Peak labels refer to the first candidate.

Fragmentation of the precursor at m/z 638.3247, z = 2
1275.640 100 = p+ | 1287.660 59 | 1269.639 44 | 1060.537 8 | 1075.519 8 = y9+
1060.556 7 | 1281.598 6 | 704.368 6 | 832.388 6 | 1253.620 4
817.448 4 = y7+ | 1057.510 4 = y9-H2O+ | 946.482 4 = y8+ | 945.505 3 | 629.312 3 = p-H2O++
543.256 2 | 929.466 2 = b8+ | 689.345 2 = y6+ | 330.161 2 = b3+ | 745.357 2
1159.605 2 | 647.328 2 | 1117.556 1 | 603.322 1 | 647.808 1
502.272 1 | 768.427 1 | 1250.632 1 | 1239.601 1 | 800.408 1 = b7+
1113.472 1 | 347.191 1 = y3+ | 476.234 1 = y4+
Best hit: SLEEKNVEAEK (90%)
Calculated monoisotopic mass: 1274.6354 Da
Precursor error: -0.4 ppm
Cleavages seen: 6 of 10
Protein: Nestin (Nes, Q6P5H2)
Location: 586-596
Residues the ladder does not order: S1-L2, N6-V7, A9-K11

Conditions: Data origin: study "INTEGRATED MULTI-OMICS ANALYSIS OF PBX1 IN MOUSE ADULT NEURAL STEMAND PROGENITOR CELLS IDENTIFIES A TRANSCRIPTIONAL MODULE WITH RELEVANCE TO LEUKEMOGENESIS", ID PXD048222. Organism: Mus musculus. The sample was digested using trypsin. Note that the instrument was timsTOF Pro 2. Fragment m/z values are singly charged equivalents where a charge could be assigned, and as recorded otherwise.